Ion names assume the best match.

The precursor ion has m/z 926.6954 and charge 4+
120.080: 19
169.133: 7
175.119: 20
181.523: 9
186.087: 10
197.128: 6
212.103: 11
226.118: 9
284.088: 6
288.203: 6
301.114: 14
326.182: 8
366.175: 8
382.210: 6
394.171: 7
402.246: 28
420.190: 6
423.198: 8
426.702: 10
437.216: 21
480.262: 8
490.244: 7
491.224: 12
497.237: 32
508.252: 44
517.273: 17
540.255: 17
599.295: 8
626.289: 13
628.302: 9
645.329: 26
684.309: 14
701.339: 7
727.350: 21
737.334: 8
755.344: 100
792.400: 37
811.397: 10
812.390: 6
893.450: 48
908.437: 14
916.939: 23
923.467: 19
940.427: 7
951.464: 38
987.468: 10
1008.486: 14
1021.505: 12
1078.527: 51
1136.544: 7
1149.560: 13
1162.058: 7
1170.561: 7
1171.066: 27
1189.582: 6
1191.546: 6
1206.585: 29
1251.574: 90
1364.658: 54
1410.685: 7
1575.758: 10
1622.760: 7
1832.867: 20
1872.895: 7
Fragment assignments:
  120.080 Imm-F
  169.133 internal-PV-CO
  175.119 y1
  186.087 internal-GQ
  197.128 internal-PV
  212.103 internal-PN
  226.118 internal-PQ
  288.203 y2
  301.114 internal-GQD
  366.175 internal-PGGPG
  382.210 internal-PVGQ
  402.246 y3
  423.198 internal-PGGPGG
  426.702 b9^2
  437.216 internal-PGGPQ
  497.237 internal-PVGQD
  508.252 internal-PGGPQA
  517.273 y4
  540.255 b5
  626.289 b13^2
  628.302 y5-NH3
  645.329 y5
  684.309 b7
  727.350 a8
  737.334 b8-H2O
  755.344 b8
  792.400 y6
  811.397 y16^2
  893.450 y7
  916.939 y19^2
  923.467 a10
  951.464 b10
  1008.486 b11
  1021.505 y8
  1078.527 y9
  1136.544 b12
  1149.560 y10
  1162.058 y25-NH3^2
  1170.561 y25^2
  1206.585 y11
  1251.574 b13
  1364.658 b14
  1410.685 y13
  1575.758 b17
  1832.867 y19
Top hit: RGPNDSGAPVGQDLPGGPQAPGGPGGGFGAGQTFQDNLR, very high
Calculated monoisotopic mass: 3702.7523 Da; Precursor mass error: +0.0 ppm; Share of listed intensity explained: 85%; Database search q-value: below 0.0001; Protein: histone acetyltransferase (GCN5B, S8F3V2); Species: Toxoplasma gondii; Measured neutral mass: 3702.752 Da

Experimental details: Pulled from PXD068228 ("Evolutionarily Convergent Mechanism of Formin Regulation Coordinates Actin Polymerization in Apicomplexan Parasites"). Organism(s): Toxoplasma gondii ME49. Conditions of this sample: strain: ME49; extract: in-gel tryptic digest. Digest: trypsin. Tandem mass spectra were obtained on Orbitrap Eclipse.